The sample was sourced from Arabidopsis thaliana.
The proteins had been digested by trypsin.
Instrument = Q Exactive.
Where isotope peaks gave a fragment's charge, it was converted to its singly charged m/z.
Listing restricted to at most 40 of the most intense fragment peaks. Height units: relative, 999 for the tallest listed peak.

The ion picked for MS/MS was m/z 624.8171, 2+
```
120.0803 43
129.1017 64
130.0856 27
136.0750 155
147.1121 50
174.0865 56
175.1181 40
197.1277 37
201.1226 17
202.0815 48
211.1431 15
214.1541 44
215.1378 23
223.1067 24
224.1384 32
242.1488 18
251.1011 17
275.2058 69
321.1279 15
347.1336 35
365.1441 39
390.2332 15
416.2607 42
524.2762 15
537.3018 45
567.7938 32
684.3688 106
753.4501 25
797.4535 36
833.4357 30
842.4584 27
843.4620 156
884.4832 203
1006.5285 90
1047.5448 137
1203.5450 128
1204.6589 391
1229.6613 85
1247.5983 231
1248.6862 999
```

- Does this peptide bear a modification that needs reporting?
  No modification to report.

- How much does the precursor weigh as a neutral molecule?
  (m/z − 1.00728) × 2 = 1247.620 Da.

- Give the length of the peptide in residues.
  A total of 10 residues.

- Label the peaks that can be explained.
  y7 (884.4832) | Imm-Y (136.0750) | y8 (1047.5448) | y5 (684.3688) | y2 (275.2058) | y1-H2O (129.1017) | a2 (174.0865) | y1 (147.1121) | b2 (202.0815) | y4 (537.3018) | Imm-F (120.0803) | b3 (365.1441) | y6 (797.4535) | b3-H2O (347.1336) | y9^2+ (567.7938) | y1-NH3 (130.0856) | y3 (390.2332) | y8^2+ (524.2762)

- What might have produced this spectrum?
  NSYSIFFDKK, near certain

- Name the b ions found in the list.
  b2 and b3.

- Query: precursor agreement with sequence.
  +0.8 ppm, based on a calculated m/z of 624.8166.